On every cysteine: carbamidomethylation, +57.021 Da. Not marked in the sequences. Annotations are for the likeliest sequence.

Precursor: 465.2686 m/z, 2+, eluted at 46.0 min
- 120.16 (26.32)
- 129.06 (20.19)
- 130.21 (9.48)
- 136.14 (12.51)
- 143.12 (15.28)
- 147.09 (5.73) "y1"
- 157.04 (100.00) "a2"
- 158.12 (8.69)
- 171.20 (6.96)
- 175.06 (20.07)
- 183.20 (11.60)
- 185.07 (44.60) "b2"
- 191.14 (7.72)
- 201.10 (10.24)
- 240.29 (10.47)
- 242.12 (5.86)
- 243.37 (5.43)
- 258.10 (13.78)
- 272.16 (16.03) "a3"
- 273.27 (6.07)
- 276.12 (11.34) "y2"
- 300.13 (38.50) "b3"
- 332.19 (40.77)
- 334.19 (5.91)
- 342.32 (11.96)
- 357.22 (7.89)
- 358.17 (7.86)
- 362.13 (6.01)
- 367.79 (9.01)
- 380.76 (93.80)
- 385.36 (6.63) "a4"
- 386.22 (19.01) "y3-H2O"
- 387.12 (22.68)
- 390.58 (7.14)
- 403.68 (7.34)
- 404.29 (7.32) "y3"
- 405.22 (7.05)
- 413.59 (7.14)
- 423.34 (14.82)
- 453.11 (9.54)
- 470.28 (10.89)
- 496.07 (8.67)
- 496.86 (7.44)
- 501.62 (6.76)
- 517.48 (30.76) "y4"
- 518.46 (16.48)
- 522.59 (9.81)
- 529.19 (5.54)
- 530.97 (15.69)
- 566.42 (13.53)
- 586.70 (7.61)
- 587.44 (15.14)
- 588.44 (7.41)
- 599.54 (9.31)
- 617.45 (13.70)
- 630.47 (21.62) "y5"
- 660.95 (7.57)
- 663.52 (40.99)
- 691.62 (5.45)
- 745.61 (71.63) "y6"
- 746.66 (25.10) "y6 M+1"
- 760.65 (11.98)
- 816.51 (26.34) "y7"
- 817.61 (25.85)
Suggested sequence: LADLLQEK
Est. probability: 99%
Modified residues: none
Elemental formula: C41H72N10O14
Theoretical neutral mass: 928.5229 Da
Error: -0.3 ppm
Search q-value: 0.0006
Species: Methylorubrum extorquens
Measured neutral mass: 928.523 Da

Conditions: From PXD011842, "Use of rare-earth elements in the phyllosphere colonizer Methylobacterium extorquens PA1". The sample was prepared from Methylorubrum extorquens PA1. Sample details: strain: PA1; material: bacterial cells. Peptides were generated by digestion with trypsin. MS instrument: Orbitrap Fusion | fragmentation: HCD. Expect fragment mass errors of up to 0.5 m/z.